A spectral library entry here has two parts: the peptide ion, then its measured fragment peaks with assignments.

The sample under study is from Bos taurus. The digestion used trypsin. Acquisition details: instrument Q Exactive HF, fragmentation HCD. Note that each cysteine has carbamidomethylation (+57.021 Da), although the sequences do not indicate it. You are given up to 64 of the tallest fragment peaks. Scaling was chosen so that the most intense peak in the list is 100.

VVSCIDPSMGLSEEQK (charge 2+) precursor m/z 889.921
<pre>
    m/z 141.151 I 7
    m/z 147.113 I 13 <y1>
    m/z 171.076 I 8
    m/z 171.149 I 44 <a2>
    m/z 190.791 I 7
    m/z 199.144 I 30 <b2>
    m/z 246.128 I 7
    m/z 248.069 I 55 <internal-SC>
    m/z 262.085 I 15
    m/z 270.144 I 10
    m/z 286.177 I 11 <b3>
    m/z 304.091 I 17
    m/z 304.134 I 37
    m/z 329.133 I 6
    m/z 337.188 I 8
    m/z 355.200 I 7
    m/z 361.154 I 10 <internal-SCI>
    m/z 369.211 I 10
    m/z 389.147 I 12 <internal-CID>
    m/z 398.793 I 8
    m/z 399.148 I 8
    m/z 402.144 I 16
    m/z 420.157 I 12
    m/z 428.196 I 11 <b4-H2O>
    m/z 446.205 I 9 <b4>
    m/z 460.223 I 10 <internal-VSCI>
    m/z 476.176 I 32
    m/z 620.287 I 20 <y5>
    m/z 674.315 I 9 <b6>
    m/z 691.612 I 9
    m/z 725.286 I 8
    m/z 730.356 I 11
    m/z 790.390 I 19 <y7>
    m/z 819.413 I 7
    m/z 930.468 I 9
    m/z 1008.459 I 9 <y9>
    m/z 1105.519 I 100 <y10>
    m/z 1220.545 I 49 <y11>
    m/z 1247.601 I 28
    m/z 1333.573 I 10
    m/z 1360.677 I 12
    m/z 1580.693 I 9 <y14>
</pre>
Reliability: high

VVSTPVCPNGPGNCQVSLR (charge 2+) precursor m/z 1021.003
<pre>
    m/z 144.287 I 5
    m/z 169.134 I 12 <internal-PV-CO>
    m/z 171.077 I 11
    m/z 171.149 I 27 <a2>
    m/z 175.119 I 15 <y1>
    m/z 197.129 I 12 <internal-PV>
    m/z 199.143 I 31 <b2>
    m/z 214.154 I 4
    m/z 214.746 I 4
    m/z 260.106 I 5 <internal-VC>
    m/z 268.128 I 6
    m/z 268.165 I 12 <b3-H2O>
    m/z 270.143 I 4
    m/z 272.172 I 5
    m/z 288.203 I 4 <y2>
    m/z 296.197 I 4
    m/z 298.177 I 4 <internal-TPV>
    m/z 304.096 I 9
    m/z 304.138 I 11
    m/z 305.913 I 4
    m/z 324.191 I 6
    m/z 329.166 I 7
    m/z 351.203 I 5
    m/z 357.159 I 41 <internal-PVC>
    m/z 357.208 I 5
    m/z 359.175 I 4
    m/z 369.213 I 23 <b4-H2O>
    m/z 375.234 I 30 <y3>
    m/z 385.211 I 4
    m/z 395.264 I 4
    m/z 448.262 I 4
    m/z 456.225 I 5
    m/z 458.207 I 7 <internal-TPVC>
    m/z 466.266 I 8 <b5-H2O>
    m/z 474.305 I 7 <y4>
    m/z 493.124 I 4
    m/z 545.234 I 5
    m/z 555.297 I 5
    m/z 565.339 I 5 <b6-H2O>
    m/z 568.252 I 5 <internal-PVCPN>
    m/z 583.344 I 6 <b6>
    m/z 600.378 I 5
    m/z 602.360 I 6 <y5>
    m/z 625.272 I 4 <internal-PVCPNG>
    m/z 649.826 I 5 <y12^2>
    m/z 691.827 I 6
    m/z 707.351 I 7
    m/z 725.363 I 5 <b7-H2O>
    m/z 729.835 I 11 <y13^2>
    m/z 743.365 I 4 <b7>
    m/z 762.390 I 9 <y6>
    m/z 827.888 I 12 <y15^2>
    m/z 876.428 I 5 <y7>
    m/z 1030.506 I 20 <y9>
    m/z 1087.522 I 20 <y10>
    m/z 1201.551 I 6 <y11>
    m/z 1281.580 I 7 <y12-NH3>
    m/z 1282.615 I 4
    m/z 1298.624 I 100 <y12>
    m/z 1300.613 I 7
    m/z 1458.665 I 27 <y13>
    m/z 1476.196 I 5
    m/z 1529.705 I 4
    m/z 1654.780 I 43 <y15>
</pre>
Reliability: high